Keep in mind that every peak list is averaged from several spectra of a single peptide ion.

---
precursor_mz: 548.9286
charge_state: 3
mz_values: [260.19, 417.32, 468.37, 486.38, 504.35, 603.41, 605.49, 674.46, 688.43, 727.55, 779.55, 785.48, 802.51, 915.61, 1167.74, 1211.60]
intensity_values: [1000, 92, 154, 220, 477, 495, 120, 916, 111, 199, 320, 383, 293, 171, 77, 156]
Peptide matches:
* SSSSEHDIQAVEDLK - 99%
Mods: none; Cleavages seen: 8 of 14; Residues the ladder does not order: S2-E5, H6-D7, E12-D13, L14-K15
Interpreted peaks: 260.19 (y2), 486.38 (b9 2+ or y4-H2O), 504.35 (y4), 603.41 (y5), 674.46 (y6), 779.55 (y14 2+), 785.48 (y7-NH3), 802.51 (y7), 915.61 (y8), 1167.74 (y10)

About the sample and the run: Species sampled: Zea mays. Fragment ions were generated by HCD. Fragment tolerance: 0.5 m/z.